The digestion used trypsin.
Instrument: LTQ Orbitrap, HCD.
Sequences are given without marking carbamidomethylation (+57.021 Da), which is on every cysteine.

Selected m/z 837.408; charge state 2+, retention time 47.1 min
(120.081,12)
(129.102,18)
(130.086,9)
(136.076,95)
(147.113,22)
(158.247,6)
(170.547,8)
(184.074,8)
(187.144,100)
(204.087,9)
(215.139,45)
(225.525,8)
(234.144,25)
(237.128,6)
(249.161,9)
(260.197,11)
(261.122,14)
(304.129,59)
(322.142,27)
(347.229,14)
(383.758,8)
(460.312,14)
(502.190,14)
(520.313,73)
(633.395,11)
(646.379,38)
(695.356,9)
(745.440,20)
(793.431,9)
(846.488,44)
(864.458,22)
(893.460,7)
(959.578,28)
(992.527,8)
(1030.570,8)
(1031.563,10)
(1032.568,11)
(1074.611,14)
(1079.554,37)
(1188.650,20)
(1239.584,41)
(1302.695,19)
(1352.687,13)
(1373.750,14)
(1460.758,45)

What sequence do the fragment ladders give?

The precursor at m/z 837.408 with charge 2+ has a neutral mass of 1672.801 Da.

y-ion series, C-terminus onward, starting at 19.018 (water plus a proton):
y1 147.113: +128.095 = K
y2 260.197: +113.084 = L/I
y4 520.313: +260.116 = a mass that would fit L/I + M(+15.99), or P + Y
y5 633.395: +113.082 = L/I
y6 793.431: +160.036 = C(+57.02)
y7 864.458: +71.027 = A
y8 992.527: +128.069 = Q
y9 1079.554: +87.027 = S
y10 1239.584: +160.030 = C(+57.02)
y11 1352.687: +113.103 = L/I
MH+ minus the last y ion: 321.12 = a stretch that the mass alone does not identify

Combined: [321.12 Da]LCSQACL[260.116 Da]LK. These steps give only the mass of each gap. L = Leu or Ile.

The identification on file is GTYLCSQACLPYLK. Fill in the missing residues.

321.12: GTY, 321.132 by calculation
260.116: PY, 260.116 by calculation
The peptide's calculated mass is 1672.795 Da.

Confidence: 99%
Peak identities: y1-H2O = 129.102 | y1-NH3 = 130.086 | imm(Y) = 136.076 | y1 = 147.113 | y2 = 260.197 | PY internal = 261.122 | b3-H2O = 304.129 | b3 = 322.142 | y4 = 520.313 | y5 = 633.395 | y6 = 793.431 | y7 = 864.458 | y8 = 992.527 | y9 = 1079.554 | y10 = 1239.584 | y11 = 1352.687